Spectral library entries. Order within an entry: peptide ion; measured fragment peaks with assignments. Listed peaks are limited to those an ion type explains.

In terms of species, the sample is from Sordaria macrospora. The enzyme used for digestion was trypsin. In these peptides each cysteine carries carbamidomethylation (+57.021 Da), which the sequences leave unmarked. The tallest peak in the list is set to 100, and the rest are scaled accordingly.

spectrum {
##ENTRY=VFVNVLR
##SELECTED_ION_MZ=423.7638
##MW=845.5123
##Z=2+
72.0811 ... 88 = imm. V / 86.0966 ... 48 = imm. L/I / 87.0554 ... 1 = imm. N / 120.0809 ... 82 = imm. F /
175.1189 ... 18 = y1+ / 214.1190 ... 8 = internal VN / 219.1490 ... 95 = a2+ / 247.1440 ... 39 = b2+ /
271.1767 ... 6 = y2-NH3+ / 288.2023 ... 6 = y2+ / 313.1866 ... 4 = internal VNV / 387.2709 ... 8 = y3+ /
484.2872 ... 5 = y4-NH3+ / 501.3129 ... 50 = y4+ / 583.3511 ... 2 = y5-NH3+ / 600.3820 ... 100 = y5+ /
747.4546 ... 18 = y6+
}
How sure: secure

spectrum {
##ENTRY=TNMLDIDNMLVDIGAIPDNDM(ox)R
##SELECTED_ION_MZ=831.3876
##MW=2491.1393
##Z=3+
185.0921 ... 7 = internal PD-CO / 185.1644 ... 2 = internal LV-CO / 201.1232 ... 6 = internal LD-CO / 213.0872 ... 2 = internal PD /
213.1595 ... 3 = internal LV / 215.1023 ... 2 = internal VD / 216.0978 ... 16 = b2+ / 229.1179 ... 5 = internal LD /
242.1486 ... 2 = internal IGA / 258.1566 ... 9 = y2-CH4SO+ / 286.1380 ... 5 = internal DIG / 322.1533 ... 8 = y2+ /
328.1866 ... 2 = internal LVD / 347.1370 ... 12 = b3+ / 357.1779 ... 2 = internal DIGA / 361.1158 ... 3 = internal DNM /
385.2059 ... 2 = internal VDIG / 474.1974 ... 4 = internal NMLD / 487.2270 ... 8 = y4-CH4SO+ / 551.2220 ... 9 = y4+ /
575.2478 ... 5 = b5+ / 666.2460 ... 5 = y5+ / 688.3222 ... 11 = b6+ / 699.3044 ... 59 = y6-CH4SO+ /
763.3025 ... 100 = y6+ / 803.3525 ... 3 = b7+ / 812.3837 ... 7 = y7-CH4SO+ / 876.3839 ... 10 = y7+ /
883.4218 ... 2 = y8-CH4SO+ / 899.3926 ... 2 = b8-H2O+ / 917.3931 ... 7 = b8+ / 940.4504 ... 24 = y9-CH4SO+ /
947.4161 ... 7 = y8+ / 1004.4449 ... 24 = y9+ / 1031.4202 ... 6 = b9-NH3+ / 1048.4395 ... 19 = b9+ /
1144.5090 ... 4 = b10-NH3+ / 1161.5166 ... 11 = b10+ / 1232.5393 ... 2 = y11+ / 1375.6056 ... 10 = b12+
}
How sure: secure

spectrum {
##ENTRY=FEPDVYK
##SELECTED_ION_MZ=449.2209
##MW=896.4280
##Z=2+
70.0656 ... 12 = imm. P / 84.0451 ... 3 = imm. E-H2O / 84.0812 ... 6 = imm. K-NH3 / 102.0553 ... 7 = imm. E /
120.0810 ... 100 = imm. F / 129.1024 ... 13 = y1-H2O+ / 130.0863 ... 4 = y1-NH3+ / 136.0756 ... 4 = imm. Y /
147.1130 ... 10 = y1+ / 185.0919 ... 1 = internal PD-CO / 213.0871 ... 17 = internal PD / 249.1232 ... 75 = a2+ /
277.1179 ... 18 = b2+ / 292.1649 ... 3 = y2-H2O+ / 310.1759 ... 19 = y2+ / 311.1657 ... 16 = y5++ /
312.1550 ... 29 = internal PDV / 409.2437 ... 13 = y3+ / 475.2190 ... 7 = internal PDVY / 524.2706 ... 8 = y4+ /
603.3113 ... 1 = y5-H2O+ / 621.3243 ... 57 = y5+ / 732.3507 ... 3 = y6-H2O+
}
How sure: secure